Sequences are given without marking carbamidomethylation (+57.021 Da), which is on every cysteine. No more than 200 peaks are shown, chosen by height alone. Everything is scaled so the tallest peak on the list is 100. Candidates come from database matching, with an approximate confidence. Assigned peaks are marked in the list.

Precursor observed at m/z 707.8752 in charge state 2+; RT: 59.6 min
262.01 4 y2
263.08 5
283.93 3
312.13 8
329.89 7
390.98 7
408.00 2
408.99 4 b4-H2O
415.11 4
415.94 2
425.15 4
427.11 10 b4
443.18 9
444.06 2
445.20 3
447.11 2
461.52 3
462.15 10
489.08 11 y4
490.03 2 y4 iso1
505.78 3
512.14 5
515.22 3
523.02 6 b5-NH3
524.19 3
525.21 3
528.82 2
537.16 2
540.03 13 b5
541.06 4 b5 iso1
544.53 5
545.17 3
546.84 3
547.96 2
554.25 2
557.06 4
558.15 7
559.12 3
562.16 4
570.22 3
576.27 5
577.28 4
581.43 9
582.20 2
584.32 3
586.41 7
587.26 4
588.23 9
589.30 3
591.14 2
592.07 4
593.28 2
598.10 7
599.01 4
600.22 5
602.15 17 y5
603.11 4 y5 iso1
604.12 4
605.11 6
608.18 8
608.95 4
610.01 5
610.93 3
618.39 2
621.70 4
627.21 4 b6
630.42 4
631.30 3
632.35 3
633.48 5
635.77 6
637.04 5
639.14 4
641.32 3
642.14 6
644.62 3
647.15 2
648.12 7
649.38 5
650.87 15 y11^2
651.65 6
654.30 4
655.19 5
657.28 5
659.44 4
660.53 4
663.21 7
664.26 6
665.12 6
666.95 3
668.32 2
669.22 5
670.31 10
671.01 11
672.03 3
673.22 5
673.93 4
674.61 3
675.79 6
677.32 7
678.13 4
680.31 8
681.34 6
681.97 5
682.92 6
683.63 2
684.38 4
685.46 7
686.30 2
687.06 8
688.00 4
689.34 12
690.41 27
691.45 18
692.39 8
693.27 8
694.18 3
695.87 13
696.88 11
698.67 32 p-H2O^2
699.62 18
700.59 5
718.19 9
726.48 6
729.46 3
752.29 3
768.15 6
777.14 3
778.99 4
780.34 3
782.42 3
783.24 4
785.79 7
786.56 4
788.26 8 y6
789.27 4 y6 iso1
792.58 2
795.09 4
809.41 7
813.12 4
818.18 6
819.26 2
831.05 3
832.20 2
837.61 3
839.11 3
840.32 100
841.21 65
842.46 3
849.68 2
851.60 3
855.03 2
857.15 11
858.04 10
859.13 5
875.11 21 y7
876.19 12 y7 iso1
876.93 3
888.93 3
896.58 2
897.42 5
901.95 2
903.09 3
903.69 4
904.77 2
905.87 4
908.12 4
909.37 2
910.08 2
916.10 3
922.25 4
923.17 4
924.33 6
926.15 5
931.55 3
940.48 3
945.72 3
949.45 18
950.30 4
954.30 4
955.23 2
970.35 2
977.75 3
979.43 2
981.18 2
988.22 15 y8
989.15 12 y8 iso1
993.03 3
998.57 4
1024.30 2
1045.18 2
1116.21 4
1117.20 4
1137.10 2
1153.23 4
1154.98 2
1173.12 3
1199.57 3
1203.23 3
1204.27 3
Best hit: NPSQLSWINLSR
Confidence in the match: firm
Elemental formula: C62H99N19O19
Precursor mass error: -0.4 ppm
Cleavages seen: 7 of 11
Observed mass: 1413.736 Da

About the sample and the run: Proteolytic enzyme: trypsin. Peptides were fragmented with CID. Fragments were measured at unit resolution, so match them within 0.5 m/z.